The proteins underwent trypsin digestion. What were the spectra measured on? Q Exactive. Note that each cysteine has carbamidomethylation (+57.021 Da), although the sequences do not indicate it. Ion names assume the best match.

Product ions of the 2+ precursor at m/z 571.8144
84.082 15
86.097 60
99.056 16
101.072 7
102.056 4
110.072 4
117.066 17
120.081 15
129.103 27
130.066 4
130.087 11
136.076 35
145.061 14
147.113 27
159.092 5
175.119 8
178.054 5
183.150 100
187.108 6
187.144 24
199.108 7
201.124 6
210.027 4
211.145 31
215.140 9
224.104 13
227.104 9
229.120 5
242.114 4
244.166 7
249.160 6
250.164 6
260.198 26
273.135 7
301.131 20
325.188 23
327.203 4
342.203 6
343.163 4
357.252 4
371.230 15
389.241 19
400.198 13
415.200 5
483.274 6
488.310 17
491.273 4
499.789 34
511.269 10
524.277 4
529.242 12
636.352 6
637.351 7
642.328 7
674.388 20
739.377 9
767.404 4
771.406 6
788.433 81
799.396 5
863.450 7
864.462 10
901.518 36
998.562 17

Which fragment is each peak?
147.11 is y1 +K, 260.20 is y2 +L, 389.24 is y3 +E, 488.31 is y4 +V, 674.39 is y5 +W, 788.43 is y6 +N, 901.52 is y7 +I, 998.56 is y8 +P, 499.79 is y8 2+, 145.06 is b2 +GS, 242.11 is b3 +P, 129.10 is y1-H2O, 130.09 is y1-NH3, 371.23 is y3-H2O, 771.41 is y6-NH3, 491.27 is y8-NH3 2+, 224.10 is b3-H2O, 117.07 is a2, 183.15 is internal PI-CO, 201.12 is internal VE-CO, 211.15 is internal PI, 229.12 is internal VE, 273.14 is internal NW-CO, 301.13 is internal NW, 325.19 is internal PIN, 342.20 is internal VEL, 400.20 is internal NWV, 415.20 is internal WVE, 511.27 is internal PINW, 529.24 is internal NWVE, 739.38 is internal PINWVE, 84.08 is immonium K-NH3, 86.10 is immonium L/I, 102.06 is immonium E, 159.09 is immonium W

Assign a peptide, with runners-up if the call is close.
GSPINWVELK
Confidence in the match: very high
Other possibilities: none in contention

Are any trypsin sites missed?
None.

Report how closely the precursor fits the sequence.
The deviation from the calculated m/z of 571.8139 is +1.0 ppm.

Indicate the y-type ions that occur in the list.
y1, y2, y3, y4, y5, y6, y7 and y8.

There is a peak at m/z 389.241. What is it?
The peak at m/z 389.241 is assigned to y3, which represents the last 3 residues (ELK), charge 1+.